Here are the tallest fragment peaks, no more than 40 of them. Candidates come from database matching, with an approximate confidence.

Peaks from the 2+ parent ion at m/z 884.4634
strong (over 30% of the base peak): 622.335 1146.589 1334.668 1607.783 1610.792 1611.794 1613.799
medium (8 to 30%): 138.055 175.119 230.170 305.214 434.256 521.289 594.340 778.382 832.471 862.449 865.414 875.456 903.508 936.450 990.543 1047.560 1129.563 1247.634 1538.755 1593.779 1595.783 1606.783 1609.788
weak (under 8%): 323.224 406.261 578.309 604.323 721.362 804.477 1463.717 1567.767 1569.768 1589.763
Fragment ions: 175.12 [y1], 305.21 [cleaved tag], 406.26 [a1], 434.26 [b1], 521.29 [b2], 594.34 [a3], 604.32 [b3-H2O], 622.34 [b3], 721.36 [y6], 778.38 [y7], 804.48 [a5], 832.47 [b5], 865.41 [y8], 875.46 [precursor-H2O 2+], 903.51 [b6], 936.45 [y9], 990.54 [b7], 1047.56 [b8], 1129.56 [y11-NH3], 1146.59 [y11], 1247.63 [y12], 1334.67 [y13]
Call: (+304.21)-ESTPLASGPSSFQR [0.99]
Elemental formula: C70[13C]7H123N19[15N]2O26; Theoretical neutral mass: 1766.9124 Da; Precursor mass error: -0.1 ppm; Explained intensity: 47%; Cleavages seen: 8 of 13; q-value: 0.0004; Protein: Smoothelin (SMTN, P53814); Measured neutral mass: 1766.912 Da

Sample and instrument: Sampled organism(s): Homo sapiens. Proteins were proteolysed with trypsin. Note that the data were acquired on Orbitrap Exploris 480 with HCD fragmentation.